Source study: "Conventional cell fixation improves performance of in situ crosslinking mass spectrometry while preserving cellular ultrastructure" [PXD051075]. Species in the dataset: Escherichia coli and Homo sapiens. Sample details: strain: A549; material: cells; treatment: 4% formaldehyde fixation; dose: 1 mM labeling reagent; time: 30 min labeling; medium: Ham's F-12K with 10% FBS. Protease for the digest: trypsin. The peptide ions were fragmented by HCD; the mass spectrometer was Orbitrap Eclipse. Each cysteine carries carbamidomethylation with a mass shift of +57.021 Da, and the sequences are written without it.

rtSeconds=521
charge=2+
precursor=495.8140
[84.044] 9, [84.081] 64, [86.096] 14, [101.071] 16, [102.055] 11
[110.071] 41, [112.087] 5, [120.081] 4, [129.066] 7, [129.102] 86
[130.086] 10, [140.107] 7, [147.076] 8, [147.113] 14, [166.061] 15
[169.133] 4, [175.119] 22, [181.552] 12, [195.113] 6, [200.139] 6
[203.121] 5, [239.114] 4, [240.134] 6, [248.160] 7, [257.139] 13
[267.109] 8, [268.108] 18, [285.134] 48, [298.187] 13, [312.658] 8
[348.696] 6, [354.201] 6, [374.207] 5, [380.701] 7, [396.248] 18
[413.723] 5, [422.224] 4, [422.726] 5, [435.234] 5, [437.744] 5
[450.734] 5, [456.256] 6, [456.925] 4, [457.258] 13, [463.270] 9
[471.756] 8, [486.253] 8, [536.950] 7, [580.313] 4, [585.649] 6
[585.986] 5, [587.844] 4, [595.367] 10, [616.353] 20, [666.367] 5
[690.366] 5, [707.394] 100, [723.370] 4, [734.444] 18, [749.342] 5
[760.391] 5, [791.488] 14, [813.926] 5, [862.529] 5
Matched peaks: 175.12 y1 +R, 595.37 y4 +HVK(prop), 298.19 y4^2, 791.49 y6 +PV, 396.25 y6^2, 862.53 y7 +A, 200.14 b2 +KA, 84.08 imm K-NH3, 110.07 imm H, 112.09 imm R-NH3
Possible identities: {"KAPVHVK(prop)R": "50%"}
Observed mass: 989.613 Da